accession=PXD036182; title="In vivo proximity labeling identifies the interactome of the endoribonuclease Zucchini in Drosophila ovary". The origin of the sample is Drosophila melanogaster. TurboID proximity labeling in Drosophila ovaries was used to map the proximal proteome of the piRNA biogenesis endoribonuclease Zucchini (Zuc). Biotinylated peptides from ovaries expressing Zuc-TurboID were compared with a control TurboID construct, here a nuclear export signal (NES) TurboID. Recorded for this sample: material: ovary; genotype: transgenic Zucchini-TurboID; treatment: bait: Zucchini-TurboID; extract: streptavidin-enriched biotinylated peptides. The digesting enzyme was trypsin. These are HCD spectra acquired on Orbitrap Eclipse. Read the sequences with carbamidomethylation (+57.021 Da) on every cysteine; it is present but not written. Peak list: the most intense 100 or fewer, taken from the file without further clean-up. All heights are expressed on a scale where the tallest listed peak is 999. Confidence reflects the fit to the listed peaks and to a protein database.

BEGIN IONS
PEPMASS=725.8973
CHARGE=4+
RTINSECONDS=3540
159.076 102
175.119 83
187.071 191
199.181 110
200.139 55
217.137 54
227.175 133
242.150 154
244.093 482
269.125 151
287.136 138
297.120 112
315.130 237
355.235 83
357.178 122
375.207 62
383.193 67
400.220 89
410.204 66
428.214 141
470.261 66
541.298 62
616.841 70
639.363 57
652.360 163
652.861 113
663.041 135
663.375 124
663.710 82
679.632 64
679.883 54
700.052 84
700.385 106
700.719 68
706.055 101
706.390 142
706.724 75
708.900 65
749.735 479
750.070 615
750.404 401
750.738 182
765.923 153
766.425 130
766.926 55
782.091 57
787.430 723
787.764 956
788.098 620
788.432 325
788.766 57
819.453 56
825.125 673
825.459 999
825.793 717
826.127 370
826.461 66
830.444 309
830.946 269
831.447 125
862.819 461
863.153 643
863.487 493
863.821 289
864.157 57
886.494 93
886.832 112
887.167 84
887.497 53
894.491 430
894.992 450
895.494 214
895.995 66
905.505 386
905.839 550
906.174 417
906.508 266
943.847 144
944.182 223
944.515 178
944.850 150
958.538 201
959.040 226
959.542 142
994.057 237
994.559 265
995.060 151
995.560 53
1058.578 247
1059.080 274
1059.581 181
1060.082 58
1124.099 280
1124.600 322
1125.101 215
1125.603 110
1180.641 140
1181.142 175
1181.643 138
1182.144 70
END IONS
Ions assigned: 175.12 (y1 +R) | 375.21 (y6^2) | 616.84 (y10^2) | 652.36 (y11^2 +A) | 708.90 (y12^2 +I) | 765.92 (y13^2 +N) | 830.44 (y14^2 +E) | 894.49 (y15^2 +K) | 958.54 (y16^2 +K) | 639.36 (y16^3) | 994.06 (y17^2 +A) | 663.04 (y17^3) | 1058.58 (y18^2 +E) | 706.06 (y18^3) | 1124.10 (y19^2 +M) | 749.74 (y19^3) | 1180.64 (y20^2 +L) | 787.43 (y20^3) | 825.13 (y21^3 +L) | 862.82 (y22^3 +L) | 886.49 (y23^3 +A) | 905.51 (y24^3 +G) | 943.85 (y25^3 +D) | 187.07 (b2 +AD) | 244.09 (b3 +G) | 315.13 (b4 +A) | 428.21 (b5 +L) | 541.30 (b6 +L) | 287.14 (y2-NH3) | 297.12 (b4-H2O) | 410.20 (b5-H2O) | 159.08 (a2) | 400.22 (a5) | 199.18 (internal LL-CO) | 200.14 (internal AK) | 227.18 (internal LL) | 242.15 (internal LQ) | 355.24 (internal LQL) | 357.18 (internal ENI) | 652.86 (y11^2 13C) | 663.38 (y17^3 13C) | 663.71 (y17^3 13C2) | 706.39 (y18^3 13C) | 706.72 (y18^3 13C2) | 750.07 (y19^3 13C) | 750.40 (y19^3 13C2) | 750.74 (y19^3 13C3) | 766.43 (y13^2 13C) | 766.93 (y13^2 13C2) | 787.76 (y20^3 13C) | 788.10 (y20^3 13C2) | 788.43 (y20^3 13C3) | 825.46 (y21^3 13C) | 825.79 (y21^3 13C2) | 826.13 (y21^3 13C3) | 830.95 (y14^2 13C) | 831.45 (y14^2 13C2) | 863.15 (y22^3 13C) | 863.49 (y22^3 13C2) | 863.82 (y22^3 13C3) | 886.83 (y23^3 13C) | 887.17 (y23^3 13C2) | 887.50 (y23^3 13C3) | 894.99 (y15^2 13C) | 895.49 (y15^2 13C2) | 896.00 (y15^2 13C3) | 905.84 (y24^3 13C) | 906.17 (y24^3 13C2) | 906.51 (y24^3 13C3) | 944.18 (y25^3 13C) | 944.52 (y25^3 13C2) | 944.85 (y25^3 13C3) | 959.04 (y16^2 13C) | 959.54 (y16^2 13C2) | 994.56 (y17^2 13C) | 995.06 (y17^2 13C2) | 995.56 (y17^2 13C3) | 1059.08 (y18^2 13C) | 1059.58 (y18^2 13C2) | 1060.08 (y18^2 13C3) | 1124.60 (y19^2 13C) | 1125.10 (y19^2 13C2) | 1125.60 (y19^2 13C3) | 1181.14 (y20^2 13C) | 1181.64 (y20^2 13C2) | 1182.14 (y20^2 13C3)
Suggested sequence: ADGALLLMEAKKENIALQLEAAFRER
Reliability: secure
Mods: none; Theoretical neutral mass: 2899.5590 Da; Precursor mass error: +0.4 ppm; Matched intensity: 95%; Cleavages seen: 18 of 25; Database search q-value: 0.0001; Protein: ATP synthase subunit b, mitochondrial (ATPsynB, Q94516); Protein positions: 150-175; Taxon: Drosophila melanogaster; Neutral mass: 2899.560 Da; Residues whose order the peaks leave open: L17-E20, A21-E25